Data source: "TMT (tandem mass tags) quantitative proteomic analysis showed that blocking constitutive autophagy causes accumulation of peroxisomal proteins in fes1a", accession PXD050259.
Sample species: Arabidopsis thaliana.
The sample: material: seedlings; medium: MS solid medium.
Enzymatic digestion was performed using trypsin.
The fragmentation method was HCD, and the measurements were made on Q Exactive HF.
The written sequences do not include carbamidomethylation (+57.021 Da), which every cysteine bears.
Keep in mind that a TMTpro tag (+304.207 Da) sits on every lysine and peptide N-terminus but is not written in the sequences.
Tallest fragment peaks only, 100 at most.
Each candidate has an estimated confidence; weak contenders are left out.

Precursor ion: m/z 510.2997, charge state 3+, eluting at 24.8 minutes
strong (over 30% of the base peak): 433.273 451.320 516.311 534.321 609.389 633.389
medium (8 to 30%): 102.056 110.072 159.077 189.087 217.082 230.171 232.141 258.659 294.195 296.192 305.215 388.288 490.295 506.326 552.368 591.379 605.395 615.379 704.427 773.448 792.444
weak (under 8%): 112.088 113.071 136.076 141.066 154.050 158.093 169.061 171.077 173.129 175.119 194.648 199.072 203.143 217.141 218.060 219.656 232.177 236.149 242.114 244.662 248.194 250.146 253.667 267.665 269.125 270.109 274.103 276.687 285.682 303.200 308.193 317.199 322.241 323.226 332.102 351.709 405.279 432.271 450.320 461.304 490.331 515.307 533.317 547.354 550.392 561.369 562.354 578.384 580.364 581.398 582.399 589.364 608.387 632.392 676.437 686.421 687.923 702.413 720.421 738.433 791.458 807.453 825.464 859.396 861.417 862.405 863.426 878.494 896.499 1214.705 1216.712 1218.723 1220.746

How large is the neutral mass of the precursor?
Mass (neutral) 1527.877 Da, computed as (m/z − 1.00728) × 3.

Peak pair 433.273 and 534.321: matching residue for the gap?
The gap is 101.048, which matches threonine (T), residue mass 101.048.

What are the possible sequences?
{"QTVASEGTK": "very strong"}

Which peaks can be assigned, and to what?
102.056 immonium E; 141.066 int. AS-H2O; 159.077 int. AS; 189.087 int. SE-CO; 199.072 int. SE-H2O; 217.082 int. SE; 274.103 int. SEG; 276.687 y2²⁺; 296.192 y3-H2O²⁺; 305.215 tag ion; 405.279 a1; 433.273 b1; 451.320 y1; 506.326 a2; 516.311 b2-H2O; 534.321 b2; 552.368 y2; 591.379 y3-H2O; 605.395 a3; 609.389 y3; 615.379 b3-H2O; 633.389 b3; 686.421 b4-H2O; 704.427 b4; 720.421 y4-H2O; 738.433 y4; 773.448 b5-H2O; 791.458 b5; 807.453 y5-H2O; 825.464 y5; 878.494 y6-H2O; 896.499 y6

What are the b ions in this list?
b1, b2, b3, b4 and b5.

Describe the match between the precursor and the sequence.
Using the theoretical m/z of 510.2991, one obtains an error of +1.2 ppm.

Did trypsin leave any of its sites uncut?
Count: 0.

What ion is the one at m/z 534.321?
The peak at m/z 534.321 is b2: the first 2 residues (QT), charge 1+.